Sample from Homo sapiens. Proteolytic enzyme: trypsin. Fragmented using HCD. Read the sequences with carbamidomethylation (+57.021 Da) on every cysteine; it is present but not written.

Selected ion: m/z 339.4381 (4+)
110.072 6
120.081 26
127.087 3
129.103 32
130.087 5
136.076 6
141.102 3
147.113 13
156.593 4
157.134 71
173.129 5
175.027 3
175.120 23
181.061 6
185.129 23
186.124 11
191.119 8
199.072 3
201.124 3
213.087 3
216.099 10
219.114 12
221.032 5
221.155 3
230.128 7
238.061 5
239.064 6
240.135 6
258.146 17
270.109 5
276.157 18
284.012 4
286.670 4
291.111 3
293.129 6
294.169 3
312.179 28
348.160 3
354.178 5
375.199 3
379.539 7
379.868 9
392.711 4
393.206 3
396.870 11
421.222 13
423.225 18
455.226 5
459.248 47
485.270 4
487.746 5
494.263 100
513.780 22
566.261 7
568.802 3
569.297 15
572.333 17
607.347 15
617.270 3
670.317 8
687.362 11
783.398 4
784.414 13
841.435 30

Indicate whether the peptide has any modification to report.
No modification to report.

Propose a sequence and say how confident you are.
LSQGKGPDIFHR
Certainty: 99%

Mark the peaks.
- 175.120: y1
- 312.179: y2
- 156.593: y2++
- 459.248: y3
- 230.128: y3++
- 572.333: y4
- 286.670: y4++
- 687.362: y5
- 784.414: y6
- 392.711: y6++
- 841.435: y7
- 421.222: y7++
- 485.270: y8++
- 513.780: y9++
- 201.124: b2
- 783.398: b8
- 294.169: y2-H2O
- 568.802: y10-H2O++
- 569.297: y10-NH3++
- 173.129: a2
- 270.109: int(GPD)
- 110.072: immonium H
- 120.081: immonium F

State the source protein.
Rhophilin-1 (RHPN1, Q8TCX5), residues 484 to 495.

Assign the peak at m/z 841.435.
At m/z 841.435: y7, corresponding to the last 7 residues (GPDIFHR), charge 1+.